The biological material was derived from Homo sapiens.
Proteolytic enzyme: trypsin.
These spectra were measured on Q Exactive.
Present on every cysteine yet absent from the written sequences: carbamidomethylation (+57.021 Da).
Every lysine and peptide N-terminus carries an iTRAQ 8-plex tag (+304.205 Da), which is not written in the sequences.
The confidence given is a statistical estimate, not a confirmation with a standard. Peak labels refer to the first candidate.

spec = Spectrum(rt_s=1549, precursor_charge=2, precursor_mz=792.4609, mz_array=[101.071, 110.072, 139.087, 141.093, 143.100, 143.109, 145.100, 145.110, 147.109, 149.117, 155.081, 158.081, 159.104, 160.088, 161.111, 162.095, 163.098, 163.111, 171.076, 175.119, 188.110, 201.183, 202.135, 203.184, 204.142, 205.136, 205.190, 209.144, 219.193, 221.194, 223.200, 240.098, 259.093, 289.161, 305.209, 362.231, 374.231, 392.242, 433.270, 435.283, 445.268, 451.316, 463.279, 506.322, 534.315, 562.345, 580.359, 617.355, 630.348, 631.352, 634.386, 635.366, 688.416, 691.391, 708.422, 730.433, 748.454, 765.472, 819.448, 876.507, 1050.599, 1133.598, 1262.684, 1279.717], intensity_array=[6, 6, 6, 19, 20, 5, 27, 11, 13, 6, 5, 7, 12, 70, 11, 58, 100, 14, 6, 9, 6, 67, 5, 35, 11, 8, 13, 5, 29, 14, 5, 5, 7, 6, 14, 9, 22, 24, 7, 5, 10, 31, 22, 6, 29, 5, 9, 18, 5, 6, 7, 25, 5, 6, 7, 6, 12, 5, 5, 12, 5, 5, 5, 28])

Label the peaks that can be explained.
101.071: Imm-Q; 305.209: cleaved tag; 392.242: b1; 435.283: a2; 445.268: b2-H2O; 451.316: y1; 463.279: b2; 506.322: a3; 534.315: b3; 562.345: y2-H2O; 580.359: y2; 617.355: b4-H2O; 635.366: b4; 691.391: y3-NH3; 708.422: y3; 730.433: b5-H2O; 748.454: b5; 819.448: y4-NH3; 876.507: b6; 1050.599: y6; 1133.598: b8

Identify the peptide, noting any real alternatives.
SAATLQQEK [99%]

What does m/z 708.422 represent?
The ion at m/z 708.422 is y3, corresponding to the last 3 residues (QEK), charge 1+.

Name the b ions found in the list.
b1, b2, b3, b4, b5, b6 and b8.

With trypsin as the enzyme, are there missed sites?
No missed sites.

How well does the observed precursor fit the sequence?
The deviation from the calculated m/z of 792.4643 is -4.3 ppm.